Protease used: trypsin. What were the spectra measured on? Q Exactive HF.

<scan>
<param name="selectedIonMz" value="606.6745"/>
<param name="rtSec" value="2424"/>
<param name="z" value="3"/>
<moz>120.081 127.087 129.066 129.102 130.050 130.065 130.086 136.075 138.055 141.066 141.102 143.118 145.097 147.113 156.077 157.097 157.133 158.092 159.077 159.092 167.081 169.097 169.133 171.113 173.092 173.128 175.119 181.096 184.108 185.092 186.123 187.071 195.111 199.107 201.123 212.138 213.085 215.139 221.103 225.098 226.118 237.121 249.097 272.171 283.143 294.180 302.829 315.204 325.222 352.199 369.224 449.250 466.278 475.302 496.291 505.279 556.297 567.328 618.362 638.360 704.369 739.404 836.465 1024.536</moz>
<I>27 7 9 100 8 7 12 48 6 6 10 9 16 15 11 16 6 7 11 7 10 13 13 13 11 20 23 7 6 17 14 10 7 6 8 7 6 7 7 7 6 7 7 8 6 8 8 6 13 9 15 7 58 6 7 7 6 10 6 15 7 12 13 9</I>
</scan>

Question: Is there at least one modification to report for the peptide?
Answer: None to report.

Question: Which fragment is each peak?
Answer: 175.119 (y1 +R), 272.171 (y2 +P), 369.224 (y3 +P), 466.278 (y4 +P), 567.328 (y5 +T), 638.360 (y6 +A), 739.404 (y7 +T), 836.465 (y8 +P), 1024.536 (y10 +ST), 173.092 (b2 +AT), 158.092 (y1-NH3), 352.199 (y3-NH3), 449.250 (y4-NH3), 145.097 (a2), 325.222 (internal PVK)

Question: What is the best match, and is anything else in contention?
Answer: {"ATPSPVKISTPTATPPPR": "99%"}

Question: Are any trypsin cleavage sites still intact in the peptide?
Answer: missed=1; after K7.

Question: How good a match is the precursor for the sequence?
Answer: The calculated m/z comes out at 606.6755, for an error of -1.7 ppm.

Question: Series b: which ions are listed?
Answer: b2.

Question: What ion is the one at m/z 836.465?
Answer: The signal at m/z 836.465 is annotated y8: the last 8 residues (PTATPPPR), charge 1+.